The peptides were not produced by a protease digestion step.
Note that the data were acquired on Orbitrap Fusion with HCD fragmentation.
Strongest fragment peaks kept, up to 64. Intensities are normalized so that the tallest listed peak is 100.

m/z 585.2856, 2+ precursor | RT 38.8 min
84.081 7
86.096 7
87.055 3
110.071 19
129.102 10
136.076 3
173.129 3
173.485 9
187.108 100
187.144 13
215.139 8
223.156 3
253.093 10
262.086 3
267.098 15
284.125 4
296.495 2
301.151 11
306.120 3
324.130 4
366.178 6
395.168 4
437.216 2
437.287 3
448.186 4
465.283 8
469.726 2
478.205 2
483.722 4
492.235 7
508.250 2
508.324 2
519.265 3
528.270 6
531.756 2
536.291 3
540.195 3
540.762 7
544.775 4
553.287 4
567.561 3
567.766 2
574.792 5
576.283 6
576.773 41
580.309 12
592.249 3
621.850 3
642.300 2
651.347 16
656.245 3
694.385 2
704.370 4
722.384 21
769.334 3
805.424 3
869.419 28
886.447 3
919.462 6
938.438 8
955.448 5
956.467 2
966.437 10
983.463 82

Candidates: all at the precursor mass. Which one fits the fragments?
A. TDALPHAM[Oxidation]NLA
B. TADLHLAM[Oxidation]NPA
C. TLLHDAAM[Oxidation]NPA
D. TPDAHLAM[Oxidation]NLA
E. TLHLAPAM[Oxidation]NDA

(C)
b and y ion matches: 1 for A, 9 for B, 12 for C, 1 for D and 4 for E.

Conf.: very high
What each peak is: immonium L/I (86.096), immonium N (87.055), immonium H (110.071), y2 (187.108), a2 (187.144), b2 (215.139), internal HD (253.093), internal M[Oxidation]N (262.086), y3-NH3 (284.125), y3 (301.151), internal HDA (324.130), internal LHD (366.178), internal HDAA (395.168), internal LHDA (437.216), a4 (437.287), y4 (448.186), b4 (465.283), b9-NH3^2 (483.722), b9^2 (492.235), b10-H2O^2 (531.756), b10^2 (540.762), precursor-CH4SO^2 (553.287), precursor-H2O^2 (576.283), precursor-NH3^2 (576.773), b5 (580.309), b6 (651.347), a7 (694.385), b7-H2O (704.370), b7 (722.384), b8-CH4SO (805.424), b8 (869.419), b9-CH4SO (919.462), b9-NH3 (966.437), b9 (983.463)